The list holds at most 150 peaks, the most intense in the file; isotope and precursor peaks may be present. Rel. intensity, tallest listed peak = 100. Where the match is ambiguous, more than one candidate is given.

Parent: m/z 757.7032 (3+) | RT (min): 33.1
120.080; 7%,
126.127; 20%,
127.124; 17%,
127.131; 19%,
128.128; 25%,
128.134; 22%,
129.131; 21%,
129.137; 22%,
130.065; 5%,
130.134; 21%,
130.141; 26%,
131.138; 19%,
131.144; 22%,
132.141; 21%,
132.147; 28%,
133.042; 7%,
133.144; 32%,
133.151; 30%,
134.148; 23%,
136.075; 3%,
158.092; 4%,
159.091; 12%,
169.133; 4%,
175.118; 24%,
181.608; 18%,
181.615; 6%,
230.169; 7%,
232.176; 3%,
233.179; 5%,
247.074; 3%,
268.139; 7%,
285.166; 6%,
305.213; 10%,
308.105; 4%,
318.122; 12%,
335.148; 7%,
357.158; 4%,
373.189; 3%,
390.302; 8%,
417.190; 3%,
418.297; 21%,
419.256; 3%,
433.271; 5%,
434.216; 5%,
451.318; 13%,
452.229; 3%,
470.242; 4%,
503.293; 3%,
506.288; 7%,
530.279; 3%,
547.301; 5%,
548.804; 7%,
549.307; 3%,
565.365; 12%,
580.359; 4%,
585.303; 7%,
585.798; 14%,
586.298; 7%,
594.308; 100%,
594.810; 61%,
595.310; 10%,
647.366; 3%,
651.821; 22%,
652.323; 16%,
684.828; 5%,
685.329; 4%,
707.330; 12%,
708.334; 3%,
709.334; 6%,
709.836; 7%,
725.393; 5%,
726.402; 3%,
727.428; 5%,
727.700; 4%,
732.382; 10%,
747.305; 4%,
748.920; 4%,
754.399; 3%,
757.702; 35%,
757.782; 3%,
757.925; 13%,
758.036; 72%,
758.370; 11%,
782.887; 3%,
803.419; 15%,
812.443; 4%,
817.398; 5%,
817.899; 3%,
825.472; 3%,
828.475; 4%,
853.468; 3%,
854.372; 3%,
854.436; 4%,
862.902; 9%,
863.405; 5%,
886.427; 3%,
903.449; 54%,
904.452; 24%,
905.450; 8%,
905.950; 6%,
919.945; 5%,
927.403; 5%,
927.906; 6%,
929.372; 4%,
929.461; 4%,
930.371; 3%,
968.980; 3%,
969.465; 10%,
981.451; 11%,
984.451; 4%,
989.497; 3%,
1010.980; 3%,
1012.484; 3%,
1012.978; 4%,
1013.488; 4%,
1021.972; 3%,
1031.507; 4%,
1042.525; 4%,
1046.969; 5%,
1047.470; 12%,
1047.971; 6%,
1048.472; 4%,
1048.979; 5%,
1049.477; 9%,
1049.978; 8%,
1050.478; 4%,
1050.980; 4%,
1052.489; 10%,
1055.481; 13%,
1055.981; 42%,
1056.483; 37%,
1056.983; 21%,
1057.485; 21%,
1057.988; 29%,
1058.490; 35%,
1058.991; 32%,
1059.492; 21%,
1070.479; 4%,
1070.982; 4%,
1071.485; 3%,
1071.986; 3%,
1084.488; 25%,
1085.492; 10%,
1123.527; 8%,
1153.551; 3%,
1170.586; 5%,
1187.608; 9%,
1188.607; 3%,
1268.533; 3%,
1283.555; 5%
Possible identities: {"[+304.2071]-LFC[+57.0215]EDDQRPVC[+57.0215]LVC[+57.0215]R": 0.99}
Modified residues: a TMTpro tag on the N-terminus, carbamidomethylation on C3, carbamidomethylation on C11 and carbamidomethylation on C14; Chemical formula: C89[13C]7H156N26[15N]2O29S3; Theoretical neutral mass: 2270.0931 Da; Precursor error: -2.3 ppm; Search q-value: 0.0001; Protein match: E3 ubiquitin-protein ligase TRIM4 (TRIM4, Q9C037); Precursor neutral mass: 2270.088 Da
Explained peaks: y9^2 594.31, p^3 isotope 758.04, y9^2 isotope 594.81, y7 903.45, p^3 757.70, reporter 133.14, reporter 133.15, reporter 132.15, reporter 130.14, b6 1084.49, reporter 128.13, y1 175.12, y7 isotope 904.45, reporter 134.15, reporter 128.13, y10^2 651.82, reporter 131.14, reporter 129.14, reporter 130.13, b1 418.30, reporter 132.14, reporter 129.13, reporter 126.13, reporter 131.14, reporter 127.13, reporter 127.12, y10^2 isotope 652.32, y9-NH3^2 585.80, y2-NH3 318.12, b2 565.37, y5 707.33, p^3 2nd isotope 758.37, b6 isotope 1085.49, intact tag 305.21, y9^2 2nd isotope 595.31, b5 969.47, b11^2 862.90, y9 1187.61, y7 2nd isotope 905.45, a1 390.30, y9-NH3^2 isotope 586.30, immonium F 120.08, immonium C(cam) 133.04, y11^2 isotope 709.84, y2 335.15, y14^2 isotope 927.91, y11^2 709.33, int(QR) 285.17, y9-NH3 1170.59, b3 725.39, b8^2 684.83, y4 547.30, y14^2 927.40, y3 434.22, b11^2 isotope 863.41, y1-NH3 158.09, b4 854.44, b8^2 isotope 685.33, int(PVC[+57.0215]) 357.16, y8-NH3 1042.53, int(FC[+57.0215]) 308.11, int(PVC[+57.0215]L) 470.24, b3 isotope 726.40, y3-NH3 417.19, y9 isotope 1188.61, y8^2 530.28, y7-NH3 886.43, y5 isotope 708.33, b10^2 782.89, y7^2 452.23, b13^2 968.98, int(VC[+57.0215]L) 373.19
Likely also present: [+304.2071]-NSPEAWC[+57.0215]AAGNC[+57.0215]FSLQR, charge 3, m/z 758.02; its peaks: y4 503.29, b2 506.29, b4 732.38, b5 803.42, y8 981.45, b6 989.50, y9 1052.49, y10 1123.53, y11 1283.56

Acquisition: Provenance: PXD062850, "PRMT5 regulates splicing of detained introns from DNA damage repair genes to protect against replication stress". organism=Homo sapiens. The study asks why Merkel cell carcinoma cells are sensitive to PRMT5 inhibition. Cells were treated with a PRMT5 inhibitor for 4, 8 or 12 days and profiled by multiplexed TMT proteomics, alongside CRISPR screening and transcriptome analysis of detained intron splicing. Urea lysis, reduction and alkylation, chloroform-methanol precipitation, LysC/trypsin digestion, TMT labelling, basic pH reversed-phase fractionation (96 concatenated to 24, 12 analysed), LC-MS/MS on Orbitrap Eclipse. Conditions of this sample: material: Merkel cell carcinoma cells. The protein sample was treated with trypsin for digestion. Acquisition: HCD on Orbitrap Eclipse.